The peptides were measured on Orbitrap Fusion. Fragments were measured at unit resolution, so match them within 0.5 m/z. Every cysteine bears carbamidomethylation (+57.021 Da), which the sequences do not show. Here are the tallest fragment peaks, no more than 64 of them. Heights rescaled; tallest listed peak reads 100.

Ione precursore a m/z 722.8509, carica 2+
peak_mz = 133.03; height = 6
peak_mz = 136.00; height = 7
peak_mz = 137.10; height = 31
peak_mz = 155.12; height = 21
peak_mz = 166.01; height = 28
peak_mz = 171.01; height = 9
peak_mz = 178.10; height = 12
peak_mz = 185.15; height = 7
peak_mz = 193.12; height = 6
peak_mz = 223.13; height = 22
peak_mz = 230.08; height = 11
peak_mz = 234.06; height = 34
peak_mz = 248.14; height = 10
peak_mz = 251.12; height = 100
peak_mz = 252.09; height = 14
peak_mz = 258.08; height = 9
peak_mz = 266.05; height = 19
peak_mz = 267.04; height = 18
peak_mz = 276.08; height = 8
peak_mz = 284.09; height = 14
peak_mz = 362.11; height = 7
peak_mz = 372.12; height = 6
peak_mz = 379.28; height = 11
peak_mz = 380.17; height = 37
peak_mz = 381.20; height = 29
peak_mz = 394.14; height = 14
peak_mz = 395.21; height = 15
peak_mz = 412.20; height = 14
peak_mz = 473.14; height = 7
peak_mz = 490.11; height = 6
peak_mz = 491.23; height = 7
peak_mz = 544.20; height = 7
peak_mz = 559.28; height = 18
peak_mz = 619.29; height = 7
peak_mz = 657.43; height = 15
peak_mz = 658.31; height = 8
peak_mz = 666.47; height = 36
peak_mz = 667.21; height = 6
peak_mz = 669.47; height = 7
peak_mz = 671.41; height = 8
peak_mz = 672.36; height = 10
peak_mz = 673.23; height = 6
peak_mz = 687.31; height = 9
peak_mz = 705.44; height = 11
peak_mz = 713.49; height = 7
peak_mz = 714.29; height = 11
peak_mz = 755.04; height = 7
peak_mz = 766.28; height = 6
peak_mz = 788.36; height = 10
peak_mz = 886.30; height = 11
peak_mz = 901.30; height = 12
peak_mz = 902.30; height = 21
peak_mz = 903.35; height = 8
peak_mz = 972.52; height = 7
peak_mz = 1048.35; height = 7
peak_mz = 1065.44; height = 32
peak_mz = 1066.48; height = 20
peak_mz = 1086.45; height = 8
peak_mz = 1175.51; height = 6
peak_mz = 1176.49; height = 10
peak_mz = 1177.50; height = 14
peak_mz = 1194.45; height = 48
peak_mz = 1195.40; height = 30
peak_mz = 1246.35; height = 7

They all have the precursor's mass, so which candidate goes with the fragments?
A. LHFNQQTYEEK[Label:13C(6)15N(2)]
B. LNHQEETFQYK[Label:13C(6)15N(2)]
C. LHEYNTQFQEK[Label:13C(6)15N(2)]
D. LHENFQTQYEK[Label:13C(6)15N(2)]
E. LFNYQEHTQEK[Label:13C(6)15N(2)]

C (LHEYNTQFQEK[Label:13C(6)15N(2)]).

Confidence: almost certain, 99%
Marked peaks:
| m/z | ion |
|---|---|
| 136.00 | imm. Y |
| 137.10 | y1-H2O |
| 155.12 | y1 |
| 223.13 | a2 |
| 251.12 | b2 |
| 266.05 | y2-H2O |
| 284.09 | y2 |
| 362.11 | b3-H2O |
| 380.17 | b3 |
| 395.21 | y3-NH3 or y6++ |
| 412.20 | y3 |
| 559.28 | y4 |
| 657.43 | y10-H2O++ or b5 |
| 666.47 | y10++ |
| 669.47 | y5-H2O |
| 687.31 | y5 |
| 788.36 | y6 |
| 886.30 | b7 |
| 902.30 | y7 |
| 903.35 | y7 M+1 |
| 1065.44 | y8 |
| 1066.48 | y8 M+1 |
| 1176.49 | y9-H2O |
| 1177.50 | y9-NH3 |
| 1194.45 | y9 |
| 1195.40 | y9 M+1 |